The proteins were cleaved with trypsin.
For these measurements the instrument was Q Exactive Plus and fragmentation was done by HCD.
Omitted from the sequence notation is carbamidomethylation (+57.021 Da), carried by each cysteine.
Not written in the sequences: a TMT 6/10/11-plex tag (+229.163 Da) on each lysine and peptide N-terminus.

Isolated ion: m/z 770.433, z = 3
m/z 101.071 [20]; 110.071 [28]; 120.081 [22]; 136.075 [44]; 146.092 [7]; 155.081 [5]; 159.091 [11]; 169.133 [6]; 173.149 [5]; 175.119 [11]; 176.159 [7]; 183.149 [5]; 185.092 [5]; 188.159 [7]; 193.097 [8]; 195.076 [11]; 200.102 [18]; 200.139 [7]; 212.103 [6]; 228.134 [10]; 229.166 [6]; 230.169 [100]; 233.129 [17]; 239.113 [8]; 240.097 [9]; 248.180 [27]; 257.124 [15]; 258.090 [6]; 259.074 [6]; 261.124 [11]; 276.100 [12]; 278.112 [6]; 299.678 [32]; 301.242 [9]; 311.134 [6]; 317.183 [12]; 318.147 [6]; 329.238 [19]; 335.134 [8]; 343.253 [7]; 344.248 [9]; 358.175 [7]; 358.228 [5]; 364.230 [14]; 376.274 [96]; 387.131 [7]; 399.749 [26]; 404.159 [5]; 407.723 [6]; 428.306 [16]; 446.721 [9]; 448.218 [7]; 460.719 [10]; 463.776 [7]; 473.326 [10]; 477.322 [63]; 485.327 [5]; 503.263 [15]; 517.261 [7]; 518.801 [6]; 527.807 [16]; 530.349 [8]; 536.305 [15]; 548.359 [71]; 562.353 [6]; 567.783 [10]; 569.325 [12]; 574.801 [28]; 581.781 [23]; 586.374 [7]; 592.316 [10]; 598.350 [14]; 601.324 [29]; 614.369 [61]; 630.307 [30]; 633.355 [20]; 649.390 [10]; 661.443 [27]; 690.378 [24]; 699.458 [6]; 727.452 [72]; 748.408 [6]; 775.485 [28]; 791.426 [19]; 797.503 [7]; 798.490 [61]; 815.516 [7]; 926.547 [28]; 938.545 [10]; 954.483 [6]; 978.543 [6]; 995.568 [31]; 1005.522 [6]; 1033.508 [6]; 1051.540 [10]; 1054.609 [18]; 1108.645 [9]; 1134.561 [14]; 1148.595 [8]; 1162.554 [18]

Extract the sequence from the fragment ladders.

Precursor m/z 770.433 at 3+ works out to 2308.277 Da neutral mass.

y series, read from the C-terminus, beginning at water plus a proton (19.018):
y1 376.274: +357.256 = K(+229.16)
y2 477.322: +101.048 = T
y3 548.359: +71.037 = A
y4 661.443: +113.084 = L/I
y5 775.485: +114.042 = N
y6 938.545: +163.060 = Y
y7 995.568: +57.023 = G
y8 1108.645: +113.077 = L/I
Difference between MH+ and the last y ion: 1200.64 = an unread stretch

Start at 1.007 (a proton) and follow the b series from the N-terminus:
b1 329.238: +328.231 = V with the terminal +229.16
b2 428.306: +99.068 = V
b3 485.327: +57.021 = G
b4 614.369: +129.042 = E
b5 727.452: +113.083 = L/I
b6 798.490: +71.038 = A
b7 926.547: +128.057 = Q
b8 1054.609: +128.062 = Q

Across the two ladders, b 1054.609 to the complement of y 1108.645: 147.04 = M(+15.99)

Matched peptide: VVGELAQQM[Oxidation]IGYNLATK. Calculated mass: 2308.287 Da. The ladders do not distinguish L from I.

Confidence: very high, 99%
Matched peaks: 101.071 = imm(Q) | 136.075 = imm(Y) | 200.102 = internal-AQ | 200.139 = internal-NL-CO | 228.134 = internal-NL | 230.169 = cleaved tag | 257.124 = internal-QQ | 261.124 = internal-M[Oxidation]I | 276.100 = internal-QM[Oxidation] | 278.112 = internal-YN | 301.242 = a(1)+ | 318.147 = internal-M[Oxidation]IG | 329.238 = b(1)+ | 335.134 = internal-GYN | 376.274 = y(1)+ | 404.159 = internal-QQM[Oxidation] | 428.306 = b(2)+ | 448.218 = internal-IGYN | 477.322 = y(2)+ | 485.327 = b(3)+ | 530.349 = y(3)-H2O+ | 548.359 = y(3)+ | 586.374 = a(4)+ | 614.369 = b(4)+ | 661.443 = y(4)+ | 699.458 = a(5)+ | 727.452 = b(5)+ | 775.485 = y(5)+ | 798.490 = b(6)+ | 926.547 = b(7)+ | 938.545 = y(6)+ | 978.543 = y(7)-NH3+ | 995.568 = y(7)+ | 1054.609 = b(8)+ | 1108.645 = y(8)+